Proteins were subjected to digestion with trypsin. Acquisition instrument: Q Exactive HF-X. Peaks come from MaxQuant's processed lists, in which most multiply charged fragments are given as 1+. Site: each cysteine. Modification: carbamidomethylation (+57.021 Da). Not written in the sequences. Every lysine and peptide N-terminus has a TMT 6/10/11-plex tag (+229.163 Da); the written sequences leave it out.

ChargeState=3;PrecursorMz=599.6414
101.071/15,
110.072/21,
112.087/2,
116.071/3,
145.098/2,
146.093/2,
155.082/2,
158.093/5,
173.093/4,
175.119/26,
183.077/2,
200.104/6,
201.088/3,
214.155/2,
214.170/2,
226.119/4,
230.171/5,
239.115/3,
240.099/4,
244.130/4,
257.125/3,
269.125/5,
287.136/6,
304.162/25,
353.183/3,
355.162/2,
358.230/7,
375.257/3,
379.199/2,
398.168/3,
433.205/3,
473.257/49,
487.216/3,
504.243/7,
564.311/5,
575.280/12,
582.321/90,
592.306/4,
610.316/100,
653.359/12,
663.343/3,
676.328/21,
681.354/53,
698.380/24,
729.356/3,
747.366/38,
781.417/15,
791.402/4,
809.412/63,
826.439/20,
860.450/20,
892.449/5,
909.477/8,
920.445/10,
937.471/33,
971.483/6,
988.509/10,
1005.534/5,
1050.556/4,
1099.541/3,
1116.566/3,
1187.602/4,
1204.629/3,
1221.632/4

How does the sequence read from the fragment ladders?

The precursor, m/z 599.6414 with charge state 3+, has neutral mass 1795.902 Da.

y series read C-terminus first; origin at water plus a proton (19.018):
y1 175.119: +156.101 = R
y2 304.162: +129.043 = E
y3 433.205: +129.043 = E
y4 504.243: +71.038 = A
y5 575.280: +71.037 = A
y6 676.328: +101.048 = T
y7 747.366: +71.038 = A
y8 860.450: +113.084 = L/I
y9 988.509: +128.059 = Q
y10 1116.566: +128.057 = Q
y11 1187.602: +71.036 = A
Intact peptide (MH+) less the final y ion: 609.31 = an unread stretch

b ions read from the N-terminal end; the starting point is a proton (1.007):
b1 358.230: +357.223 = Q with the terminal +229.16
b2 473.257: +115.027 = D
b3 610.316: +137.059 = H
b4 681.354: +71.038 = A
b5 809.412: +128.058 = Q
b6 937.471: +128.059 = Q
b7 1050.556: +113.085 = L/I

The peptide that matches is QDHAQQLATAAEER, with a calculated mass of 1795.902 Da. Caveat: nothing in these steps tells L from I.

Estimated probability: 0.99
Fragment ions: y1 +R at 175.119; y2 +E at 304.162; y3 +E at 433.205; y4 +A at 504.243; y5 +A at 575.280; y6 +T at 676.328; y7 +A at 747.366; y8 +L at 860.450; y9 +Q at 988.509; y10 +Q at 1116.566; y11 +A at 1187.602; b1 +Q at 358.230; b2 +D at 473.257; b3 +H at 610.316; b4 +A at 681.354; b5 +Q at 809.412; b6 +Q at 937.471; b7 +L at 1050.556; y1-NH3 at 158.093; y2-NH3 at 287.136; y4-NH3 at 487.216; y7-H2O at 729.356; y9-NH3 at 971.483; y10-NH3 at 1099.541; b3-H2O at 592.306; b4-H2O at 663.343; b5-H2O at 791.402; b6-NH3 at 920.445; b9-H2O at 1204.629; a3 at 582.321; a4 at 653.359; a5 at 781.417; a6 at 909.477; internal AT-CO at 145.098; internal AT-H2O at 155.082; internal AT at 173.093; internal AE-H2O at 183.077; internal AQ at 200.104; internal AE at 201.088; internal ATA-H2O at 226.119; internal ATA at 244.130; internal QQ at 257.125; imm Q at 101.071; imm H at 110.072; imm R-NH3 at 112.087; cleaved tag at 230.171